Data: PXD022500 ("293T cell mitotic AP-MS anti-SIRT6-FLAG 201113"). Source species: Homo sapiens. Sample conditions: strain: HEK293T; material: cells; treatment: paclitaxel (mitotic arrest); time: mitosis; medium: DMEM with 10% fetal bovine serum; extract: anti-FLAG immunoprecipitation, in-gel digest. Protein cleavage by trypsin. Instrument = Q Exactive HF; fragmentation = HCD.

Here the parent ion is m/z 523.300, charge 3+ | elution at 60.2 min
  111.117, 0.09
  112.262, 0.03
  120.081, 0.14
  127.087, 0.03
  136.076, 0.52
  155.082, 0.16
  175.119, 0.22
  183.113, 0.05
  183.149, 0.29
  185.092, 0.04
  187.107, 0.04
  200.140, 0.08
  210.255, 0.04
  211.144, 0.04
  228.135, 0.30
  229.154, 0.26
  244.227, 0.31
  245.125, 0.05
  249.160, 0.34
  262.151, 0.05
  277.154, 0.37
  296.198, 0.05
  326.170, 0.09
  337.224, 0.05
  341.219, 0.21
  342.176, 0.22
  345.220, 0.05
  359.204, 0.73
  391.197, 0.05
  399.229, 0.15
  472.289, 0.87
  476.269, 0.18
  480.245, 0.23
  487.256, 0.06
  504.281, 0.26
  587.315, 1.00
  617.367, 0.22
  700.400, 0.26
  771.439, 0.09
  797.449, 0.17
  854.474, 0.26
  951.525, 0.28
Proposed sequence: YLLNIPGPIDIPSR
Estimated confidence: 99%
Modified residues: none
Molecular formula: C73H118N18O20
Calculated monoisotopic mass: 1566.8770 Da
From protein: Zinc finger C3H1 domain-containing protein (ZFC3H1, O60293)
Peak labels: 127.087 (PG-CO internal), 136.076 (imm. Y), 155.082 (PG internal), 175.119 (y1), 183.149 (IP-CO internal), 185.092 (PS internal), 211.144 (IP internal), 228.135 (y4-NH3(2+)), 245.125 (y2-NH3), 249.160 (a2), 262.151 (y2), 277.154 (b2), 326.170 (PID internal), 341.219 (LLN internal), 342.176 (y3-NH3), 359.204 (y3), 399.229 (y7(2+)), 472.289 (y4), 476.269 (y9(2+)), 480.245 (PGPID internal), 487.256 (b4-NH3), 504.281 (b4), 587.315 (y5), 617.367 (b5), 700.400 (y6), 771.439 (b7), 797.449 (y7), 854.474 (y8), 951.525 (y9)